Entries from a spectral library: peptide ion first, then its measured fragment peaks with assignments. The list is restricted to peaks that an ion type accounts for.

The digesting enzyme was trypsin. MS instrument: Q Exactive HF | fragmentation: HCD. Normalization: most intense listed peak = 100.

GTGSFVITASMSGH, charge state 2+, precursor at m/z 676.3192
156.077,26%[y1]  159.077,15%[b2]  185.165,14%[int. VI-CO]  198.087,14%[b3-H2O]  213.098,21%[y2]
213.160,9%[int. VI]  219.149,8%[int. FV-CO]  247.144,7%[int. FV]  274.118,13%[int. GSF-H2O]  285.119,9%[b4-H2O]
292.129,8%[int. GSF]  300.130,34%[y3]  303.130,9%[b4]  422.205,8%[a5]  431.171,13%[y4]
432.188,24%[b5-H2O]  450.199,9%[b5]  518.203,30%[y5]  531.256,21%[b6-H2O]  589.240,32%[y6]
690.287,78%[y7]  785.360,10%[y8-H2O]  803.372,100%[y8]  902.438,55%[y9]  1049.513,15%[y10]
Conf.: high, 99%

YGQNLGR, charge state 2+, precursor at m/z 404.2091
175.119,16%[y1]  193.097,11%[a2]  215.114,4%[y2-NH3]  221.092,19%[b2]  232.140,28%[y2]
345.224,14%[y3]  442.242,4%[y4-NH3]  459.267,40%[y4]  570.298,11%[y5-NH3]  587.326,28%[y5]
627.320,20%[y6-NH3]  644.347,100%[y6]
Conf.: high, 99%